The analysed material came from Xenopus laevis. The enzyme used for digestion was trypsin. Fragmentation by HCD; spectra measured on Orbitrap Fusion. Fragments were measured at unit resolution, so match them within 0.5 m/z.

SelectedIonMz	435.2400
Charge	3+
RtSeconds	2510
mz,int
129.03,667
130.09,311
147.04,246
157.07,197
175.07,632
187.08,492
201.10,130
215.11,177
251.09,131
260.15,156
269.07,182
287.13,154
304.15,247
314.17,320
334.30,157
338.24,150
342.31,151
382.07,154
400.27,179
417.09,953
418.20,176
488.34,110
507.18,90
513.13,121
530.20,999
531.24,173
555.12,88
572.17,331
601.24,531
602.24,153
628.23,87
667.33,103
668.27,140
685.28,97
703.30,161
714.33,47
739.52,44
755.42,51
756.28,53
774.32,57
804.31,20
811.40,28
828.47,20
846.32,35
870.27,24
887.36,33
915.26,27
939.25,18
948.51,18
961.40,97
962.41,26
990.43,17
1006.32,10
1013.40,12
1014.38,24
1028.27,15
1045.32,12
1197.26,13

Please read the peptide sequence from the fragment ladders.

The 3+ precursor ion, m/z 435.2400, has neutral mass 1302.698 Da.

The y ions, taken from the C-terminus, build up from water plus a proton (19.018):
y1 175.07: +156.05 = R
y2 304.15: +129.08 = E
y3 417.09: +112.94 = L/I
y4 530.20: +113.11 = L/I
y5 601.24: +71.04 = A
y7 846.32: +245.08 = a gap consistent with M + N
y8 961.40: +115.08 = D
Last y -> MH+ (whole peptide): 342.31 = a gap consistent with R + W

We read the b series from the N-terminus, starting from a proton (1.007):
b2 215.11: +214.10 = a gap consistent with D + V, or L/I + T
b(n) 572.17: +357.06 = residues left unassigned
b(n) 703.30: +131.13 = M
b(n) 774.32: +71.02 = A
b(n) 887.36: +113.04 = L/I
The last b ion falls 398.33 short of MH+ minus water, which corresponds to residues left unassigned

Joining the ladders at b 215.11 and y 961.40: 128.20 = K/Q
Joining the ladders at b 572.17 and y 846.32: 113.78 = N

Result: {214.10}(K/Q)DNMALLER, incomplete where a mass is shown. Read L as L or I.

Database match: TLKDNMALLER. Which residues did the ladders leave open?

The gap of 214.10 is TL, calculated 214.132.
The peptide's calculated mass is 1302.697 Da.

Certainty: 0.99
Fragment matches: 157.07 (y1-18), 175.07 (y1), 187.08 (a2), 215.11 (b2), 287.13 (y2-17 or b5^2), 304.15 (y2), 400.27 (y3-17), 417.09 (y3), 418.20 (y3 iso1), 513.13 (y4-17), 530.20 (y4), 531.24 (y4 iso1), 572.17 (b5), 601.24 (y5), 602.24 (y5 iso1), 685.28 (b6-18), 703.30 (b6), 714.33 (y6-18), 756.28 (b7-18), 774.32 (b7), 828.47 (y7-18), 846.32 (y7), 870.27 (b8-17), 887.36 (b8), 961.40 (y8), 962.41 (y8 iso1)